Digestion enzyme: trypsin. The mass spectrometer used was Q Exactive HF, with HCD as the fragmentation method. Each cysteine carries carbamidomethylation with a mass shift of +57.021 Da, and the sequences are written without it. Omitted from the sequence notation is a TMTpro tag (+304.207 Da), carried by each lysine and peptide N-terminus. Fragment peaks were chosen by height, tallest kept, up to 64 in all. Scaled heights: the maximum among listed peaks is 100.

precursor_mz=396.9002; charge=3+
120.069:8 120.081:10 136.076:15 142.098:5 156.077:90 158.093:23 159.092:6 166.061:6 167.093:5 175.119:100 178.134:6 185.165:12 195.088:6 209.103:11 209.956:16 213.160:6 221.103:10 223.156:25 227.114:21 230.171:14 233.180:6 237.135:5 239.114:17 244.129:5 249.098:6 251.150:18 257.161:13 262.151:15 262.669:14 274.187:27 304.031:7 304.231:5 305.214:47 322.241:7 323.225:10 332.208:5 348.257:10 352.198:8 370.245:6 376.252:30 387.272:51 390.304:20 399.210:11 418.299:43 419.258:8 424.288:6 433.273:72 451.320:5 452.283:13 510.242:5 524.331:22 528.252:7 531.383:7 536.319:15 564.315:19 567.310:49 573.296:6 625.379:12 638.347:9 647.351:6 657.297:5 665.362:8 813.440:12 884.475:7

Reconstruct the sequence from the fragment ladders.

The precursor ion at m/z 396.9002 carries charge 3+, so its neutral mass is 1187.679 Da.

y ions read from the C-terminal end; the starting point is water plus a proton (19.018):
y1 175.119: +156.101 = R
y2 274.187: +99.068 = V
y3 387.272: +113.085 = L/I
y4 524.331: +137.059 = H
y5 625.379: +101.048 = T
y7 813.440: +188.061 = a gap consistent with G + M, or S + T
Delta (MH+ - last y): 375.25 = A with the terminal +304.21

The b series goes from the N-terminus, and its starting value is a proton (1.007):
b1 376.252: +375.245 = A with the terminal +304.21
b2 433.273: +57.021 = G
b3 564.315: +131.042 = M
b4 665.362: +101.047 = T

The matching sequence is AGMTHIVR, which has a calculated mass of 1187.677 Da. The masses do not tell L from I, so that choice is not read from the ladders.

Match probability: 99%
Identified fragments: 175.119 = y1 | 433.273 = b2 | 387.272 = y3 | 305.214 = intact tag | 376.252 = b1 | 274.187 = y2 | 223.156 = internal HI-CO | 158.093 = y1-NH3 | 524.331 = y4 | 564.315 = b3 | 251.150 = internal HI | 239.114 = internal TH | 536.319 = a3 | 262.669 = y4++ | 257.161 = y2-NH3 | 625.379 = y5 | 813.440 = y7 | 185.165 = internal IV-CO | 221.103 = internal TH-H2O | 348.257 = a1 | 665.362 = b4 | 352.198 = internal THI | 647.351 = b4-H2O | 213.160 = internal IV | 370.245 = y3-NH3